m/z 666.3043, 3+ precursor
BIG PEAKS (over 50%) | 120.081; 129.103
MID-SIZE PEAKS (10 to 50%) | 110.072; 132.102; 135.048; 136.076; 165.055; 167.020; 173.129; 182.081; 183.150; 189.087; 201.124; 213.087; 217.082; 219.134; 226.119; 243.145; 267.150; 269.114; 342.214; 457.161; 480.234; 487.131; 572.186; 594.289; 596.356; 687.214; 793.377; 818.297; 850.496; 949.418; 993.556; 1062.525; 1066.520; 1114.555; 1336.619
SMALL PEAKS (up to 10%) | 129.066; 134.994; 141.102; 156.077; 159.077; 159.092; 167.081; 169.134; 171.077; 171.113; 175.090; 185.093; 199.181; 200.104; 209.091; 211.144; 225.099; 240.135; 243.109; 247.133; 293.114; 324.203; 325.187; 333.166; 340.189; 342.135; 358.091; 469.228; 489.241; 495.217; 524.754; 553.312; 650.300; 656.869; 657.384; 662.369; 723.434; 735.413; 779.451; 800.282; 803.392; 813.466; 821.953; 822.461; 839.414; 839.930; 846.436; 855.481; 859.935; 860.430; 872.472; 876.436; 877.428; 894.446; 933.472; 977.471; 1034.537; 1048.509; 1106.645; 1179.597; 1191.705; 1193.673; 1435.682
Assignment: HDLEVAQTTALPDEDDDL (very strong, 99%)
Modified residues: none | Elemental formula: C83H129N21O36 | Monoisotopic mass: 1995.8909 Da | Error: +0.1 ppm | Bond coverage: 9 of 17 | Protein: GTP-binding nuclear protein Ran (RAN, P62826) | Position in protein: 199-216 | Protein's organism: Homo sapiens
Peak identities:
y1	132.102
y2	247.133
y7	818.297
b4	495.217
b5	594.289
b6 2+	333.166
b7	793.377
b8	894.446
b10	1066.520
b11	1179.597
y7-H2O	800.282
b8-H2O	876.436
b9-H2O	977.471
b9-H2O 2+	489.241
b10-H2O	1048.509
b10-H2O 2+	524.754
a2	225.099
H immonium	110.072

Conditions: Organisms in this study: Escherichia coli and Homo sapiens. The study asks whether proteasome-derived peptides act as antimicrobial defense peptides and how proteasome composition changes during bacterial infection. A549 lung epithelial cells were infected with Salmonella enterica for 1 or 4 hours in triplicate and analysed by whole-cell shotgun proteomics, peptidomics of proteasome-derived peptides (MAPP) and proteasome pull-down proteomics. Sample conditions: strain: A549; material: cells. Was there a digestion step? No, the peptides were measured without protease treatment. The peptide ions were fragmented by HCD; the mass spectrometer was Orbitrap Exploris 480.